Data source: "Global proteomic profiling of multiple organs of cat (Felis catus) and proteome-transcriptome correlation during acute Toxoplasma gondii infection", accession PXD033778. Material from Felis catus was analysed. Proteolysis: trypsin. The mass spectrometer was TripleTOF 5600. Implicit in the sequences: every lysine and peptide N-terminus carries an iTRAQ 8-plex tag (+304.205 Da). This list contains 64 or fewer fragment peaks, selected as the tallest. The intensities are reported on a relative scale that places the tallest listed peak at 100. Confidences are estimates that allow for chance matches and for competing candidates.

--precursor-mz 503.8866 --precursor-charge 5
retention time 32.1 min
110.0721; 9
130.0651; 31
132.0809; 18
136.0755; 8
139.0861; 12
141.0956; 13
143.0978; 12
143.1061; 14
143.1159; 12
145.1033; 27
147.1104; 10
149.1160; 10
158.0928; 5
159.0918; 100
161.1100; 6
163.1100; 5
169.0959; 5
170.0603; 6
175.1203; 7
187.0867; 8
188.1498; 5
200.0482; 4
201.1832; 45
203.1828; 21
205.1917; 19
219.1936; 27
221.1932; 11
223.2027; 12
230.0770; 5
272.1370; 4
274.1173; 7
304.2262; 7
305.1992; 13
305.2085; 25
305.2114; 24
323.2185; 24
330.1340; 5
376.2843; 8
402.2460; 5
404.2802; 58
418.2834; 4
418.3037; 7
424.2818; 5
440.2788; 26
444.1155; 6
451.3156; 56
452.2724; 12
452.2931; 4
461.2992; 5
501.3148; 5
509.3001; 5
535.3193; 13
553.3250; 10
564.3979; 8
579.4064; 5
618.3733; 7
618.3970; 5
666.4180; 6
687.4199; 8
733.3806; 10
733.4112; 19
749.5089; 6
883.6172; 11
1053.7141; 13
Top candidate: VVDDWANDGWGLKK, 99%
PTMs: only the fixed ones; Monoisotopic mass: 2514.3999 Da; Intensity explained: 33%; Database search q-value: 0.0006; Residues the ladder does not order: V2-D3, W5-A6, N7-W10, G11-L12
Peak assignments: 159.0918 W immonium, 404.2802 b1, 451.3156 y1, 305.2114 intact tag, 733.4112 b4, 1053.7141 y4, 883.6172 y2, 376.2843 a1, 618.3733 b3, 509.3001 y8(3+)